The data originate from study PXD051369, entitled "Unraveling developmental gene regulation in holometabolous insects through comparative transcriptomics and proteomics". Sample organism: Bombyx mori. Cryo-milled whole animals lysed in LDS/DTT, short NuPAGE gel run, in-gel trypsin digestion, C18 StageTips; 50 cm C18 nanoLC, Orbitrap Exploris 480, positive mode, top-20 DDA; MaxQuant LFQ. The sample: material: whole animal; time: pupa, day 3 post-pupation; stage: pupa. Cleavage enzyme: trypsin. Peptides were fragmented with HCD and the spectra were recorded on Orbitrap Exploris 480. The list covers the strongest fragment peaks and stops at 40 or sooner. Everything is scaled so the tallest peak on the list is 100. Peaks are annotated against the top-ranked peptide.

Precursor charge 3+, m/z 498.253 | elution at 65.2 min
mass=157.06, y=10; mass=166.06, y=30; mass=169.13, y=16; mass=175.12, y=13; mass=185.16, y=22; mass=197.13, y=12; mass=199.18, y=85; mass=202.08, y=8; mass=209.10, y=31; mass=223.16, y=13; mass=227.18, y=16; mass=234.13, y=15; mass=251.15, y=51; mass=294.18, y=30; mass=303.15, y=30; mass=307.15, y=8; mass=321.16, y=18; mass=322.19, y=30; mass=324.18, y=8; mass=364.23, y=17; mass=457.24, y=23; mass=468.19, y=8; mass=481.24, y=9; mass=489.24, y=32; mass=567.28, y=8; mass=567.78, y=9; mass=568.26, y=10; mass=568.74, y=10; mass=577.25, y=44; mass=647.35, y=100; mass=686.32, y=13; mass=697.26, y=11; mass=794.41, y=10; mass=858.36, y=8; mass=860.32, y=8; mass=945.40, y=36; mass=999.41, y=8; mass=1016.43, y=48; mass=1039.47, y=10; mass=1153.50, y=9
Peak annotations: y2 +FK 294.18, y3 +Y 457.24, y5 +ND 686.32, y7 +GD 858.36, y8 +S 945.40, y9 +A 1016.43, y10 +H 1153.50, y10^2+ 577.25, b2 +LI 227.18, y9-NH3 999.41, a2 199.18, internal-IHA 322.19, internal-IIH 364.23
Possible identities: {"LIIHASGDNDYFK": "firm, 99%"}
Mods: none; Calculated monoisotopic mass: 1491.7358 Da; Intensity explained: 42%; Bonds covered: 8 of 12; Organism: Bombyx mori; Residues the ladder does not order: G7-D8, N9-D10, F12-K13